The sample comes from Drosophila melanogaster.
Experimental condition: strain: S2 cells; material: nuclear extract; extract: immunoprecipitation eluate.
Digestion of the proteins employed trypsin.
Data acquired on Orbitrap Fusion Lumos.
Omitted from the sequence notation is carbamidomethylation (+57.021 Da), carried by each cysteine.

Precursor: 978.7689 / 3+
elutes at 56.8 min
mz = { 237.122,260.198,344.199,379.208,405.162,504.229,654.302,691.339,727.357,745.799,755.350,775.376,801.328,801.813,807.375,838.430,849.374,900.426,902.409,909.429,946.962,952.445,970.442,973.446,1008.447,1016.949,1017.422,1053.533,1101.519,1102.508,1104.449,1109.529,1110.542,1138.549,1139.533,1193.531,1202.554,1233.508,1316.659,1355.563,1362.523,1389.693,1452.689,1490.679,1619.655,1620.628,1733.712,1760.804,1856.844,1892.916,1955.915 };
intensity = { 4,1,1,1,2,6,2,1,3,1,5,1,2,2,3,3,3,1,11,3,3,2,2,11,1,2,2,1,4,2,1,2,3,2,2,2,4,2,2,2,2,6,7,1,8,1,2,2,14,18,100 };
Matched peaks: y3 +GFR at 379.21 | y5 +QM(ox) at 654.30 | y6 +T at 755.35 | y7 +F at 902.41 | y8 +A at 973.45 | y9 +Q at 1101.52 | y10 +T at 1202.55 | b10 at 1104.45 | b11 +E at 1233.51 | b12 +E at 1362.52 | b13++ +Q at 745.80 | b14 +E at 1619.66 | b18++ at 1016.95 | b14-H2O++ at 801.33 | b14-NH3++ at 801.81 | b18-NH3++ at 1008.45 | a2 at 237.12
Proposed sequence: TYDQDSSGHIEEQELTQAFTQM(ox)GFR [99%]
Modifications: oxidation on M22
Monoisotopic mass: 2933.2774 Da
Matched intensity: 23%
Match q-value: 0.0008
Protein match: GH27120p (Pef, Q7K2L7)
Protein positions: 108-132
Protein's organism: Drosophila melanogaster
Measured neutral mass: 2933.285 Da
Residues the ladder does not order: T1-I10, Q21-M22, G23-R25